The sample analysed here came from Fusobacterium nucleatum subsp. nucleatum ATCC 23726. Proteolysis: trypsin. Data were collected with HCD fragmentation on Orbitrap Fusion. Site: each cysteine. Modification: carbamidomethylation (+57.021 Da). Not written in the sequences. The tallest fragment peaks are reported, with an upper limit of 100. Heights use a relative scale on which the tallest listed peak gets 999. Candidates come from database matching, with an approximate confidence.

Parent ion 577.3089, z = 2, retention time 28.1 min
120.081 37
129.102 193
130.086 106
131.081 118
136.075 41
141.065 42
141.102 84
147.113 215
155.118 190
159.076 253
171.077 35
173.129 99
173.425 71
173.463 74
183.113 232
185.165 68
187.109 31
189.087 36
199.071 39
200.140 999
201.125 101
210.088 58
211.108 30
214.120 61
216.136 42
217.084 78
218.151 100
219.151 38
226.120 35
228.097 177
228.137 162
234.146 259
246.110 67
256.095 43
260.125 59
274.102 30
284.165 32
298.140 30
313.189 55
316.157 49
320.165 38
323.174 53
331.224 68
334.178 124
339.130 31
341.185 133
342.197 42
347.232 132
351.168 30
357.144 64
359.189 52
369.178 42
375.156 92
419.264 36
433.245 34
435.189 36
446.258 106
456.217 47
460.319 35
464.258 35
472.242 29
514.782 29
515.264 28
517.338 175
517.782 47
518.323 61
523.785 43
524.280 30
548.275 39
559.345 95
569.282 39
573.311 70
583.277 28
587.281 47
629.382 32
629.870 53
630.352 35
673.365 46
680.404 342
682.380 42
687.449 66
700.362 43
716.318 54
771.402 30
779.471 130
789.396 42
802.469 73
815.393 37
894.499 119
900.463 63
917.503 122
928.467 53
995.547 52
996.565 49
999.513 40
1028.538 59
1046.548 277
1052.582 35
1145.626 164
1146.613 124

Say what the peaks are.
147.113	y1 +K
234.146	y2 +S
347.232	y3 +I
460.319	y4 +L
517.338	y5 +G
680.404	y6 +Y
779.471	y7 +V
894.499	y8 +D
995.547	y9 +T
1052.582	y10 +G
159.076	b2 +TG
260.125	b3 +T
375.156	b4 +D
129.102	y1-H2O
130.086	y1-NH3
216.136	y2-H2O
517.782	y10-H2O²⁺
141.065	b2-H2O
357.144	b4-H2O
456.217	b5-H2O
789.396	b8-H2O
131.081	a2
320.165	internal VYG
334.178	internal YGL
433.245	internal VYGL
435.189	internal DVYG
136.075	imm. Y

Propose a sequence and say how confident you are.
TGTDVYGLISK
Chance of being right: 99%
Looks chimeric with: NIGTSLVEDDKLDLAK (3+, m/z 577.64): y2 218.151, b2 228.137, y5 559.345, y6 687.449, y7 802.469, y8 917.503, y9 1046.548